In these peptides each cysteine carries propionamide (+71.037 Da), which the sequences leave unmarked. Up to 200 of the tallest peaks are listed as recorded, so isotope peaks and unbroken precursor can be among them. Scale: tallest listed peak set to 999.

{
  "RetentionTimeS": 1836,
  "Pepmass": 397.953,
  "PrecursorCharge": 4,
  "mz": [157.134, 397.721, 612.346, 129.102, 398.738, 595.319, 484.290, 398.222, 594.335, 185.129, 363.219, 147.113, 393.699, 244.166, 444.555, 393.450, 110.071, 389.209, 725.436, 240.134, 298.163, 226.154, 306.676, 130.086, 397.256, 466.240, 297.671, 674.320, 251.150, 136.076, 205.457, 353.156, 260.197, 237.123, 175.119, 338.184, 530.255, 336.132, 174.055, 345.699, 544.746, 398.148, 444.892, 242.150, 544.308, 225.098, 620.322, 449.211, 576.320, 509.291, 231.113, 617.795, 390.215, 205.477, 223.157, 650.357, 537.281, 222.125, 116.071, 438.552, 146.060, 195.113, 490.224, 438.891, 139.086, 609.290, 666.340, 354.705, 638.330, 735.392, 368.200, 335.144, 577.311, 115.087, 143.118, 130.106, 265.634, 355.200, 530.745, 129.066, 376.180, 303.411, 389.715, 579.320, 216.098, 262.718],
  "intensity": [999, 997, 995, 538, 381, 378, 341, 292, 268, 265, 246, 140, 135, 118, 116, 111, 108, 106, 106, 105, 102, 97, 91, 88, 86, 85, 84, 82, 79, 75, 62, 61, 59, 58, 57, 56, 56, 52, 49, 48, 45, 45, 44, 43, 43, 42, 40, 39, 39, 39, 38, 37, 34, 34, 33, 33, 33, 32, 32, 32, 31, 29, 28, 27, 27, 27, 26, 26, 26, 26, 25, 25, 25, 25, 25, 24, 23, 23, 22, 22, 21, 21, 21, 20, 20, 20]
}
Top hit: EKPKEEEW(+31.99)EKPK
Match probability: 80%
Close rivals: anything else (20%)
Neutral mass: 1587.783 Da
Ions assigned:
147.11,y1
244.17,y2
251.15,y4++
617.80,y9++
666.34,y10++
444.56,y10+++
355.20,b3
242.15,b4++
612.35,b5
306.68,b5++
544.75,b8++
449.21,b10+++
129.10,y1-H2O
130.09,y1-NH3
226.15,y2-H2O
609.29,y9-NH3++
240.13,b2-H2O
594.34,b5-H2O
595.32,b5-NH3
297.67,b5-H2O++
298.16,b5-NH3++
393.45,prec-H2O++++
393.70,prec-NH3++++
130.11,y1-H2O isotope
444.89,y10+++ isotope

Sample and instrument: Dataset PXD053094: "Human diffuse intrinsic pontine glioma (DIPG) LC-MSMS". Sample from Homo sapiens. Sample details: material: anti-Flag immunoprecipitate from whole-cell lysate; extract: Flag affinity pull-down, SDS-PAGE gel bands. The protease here was trypsin. MS instrument: Q Exactive HF | fragmentation: HCD.